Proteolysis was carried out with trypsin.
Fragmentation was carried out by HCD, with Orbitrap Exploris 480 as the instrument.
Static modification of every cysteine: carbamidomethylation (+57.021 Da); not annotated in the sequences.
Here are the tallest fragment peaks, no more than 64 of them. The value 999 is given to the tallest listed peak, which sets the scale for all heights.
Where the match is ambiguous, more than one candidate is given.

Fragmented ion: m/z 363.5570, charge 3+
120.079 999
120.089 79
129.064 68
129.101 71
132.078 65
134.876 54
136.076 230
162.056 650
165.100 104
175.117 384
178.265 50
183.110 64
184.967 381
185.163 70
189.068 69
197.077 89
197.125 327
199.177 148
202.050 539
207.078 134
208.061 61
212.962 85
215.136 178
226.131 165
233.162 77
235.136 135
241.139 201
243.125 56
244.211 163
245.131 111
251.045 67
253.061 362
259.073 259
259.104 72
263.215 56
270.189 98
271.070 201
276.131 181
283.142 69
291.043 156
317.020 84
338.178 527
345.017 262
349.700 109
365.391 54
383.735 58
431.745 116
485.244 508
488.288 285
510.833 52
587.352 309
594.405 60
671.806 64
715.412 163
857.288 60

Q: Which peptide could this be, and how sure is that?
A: IIFQVGQKR
Assignment confidence: high

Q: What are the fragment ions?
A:
| m/z | ion |
|---|---|
| 120.079 | F immonium |
| 175.117 | y1 |
| 199.177 | a2 |
| 349.700 | y6-NH3++ |
| 431.745 | y7++ |
| 488.288 | y4 |
| 587.352 | y5 |
| 715.412 | y6 |

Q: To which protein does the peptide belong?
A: non-specific serine/threonine protein kinase (AT9943_LOCUS10940, A0A7G2EPX0), residues 605 to 613; it is shared, with other genes numbering 1.

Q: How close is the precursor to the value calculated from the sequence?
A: The calculated m/z is 363.5573, so the error is -1.0 ppm.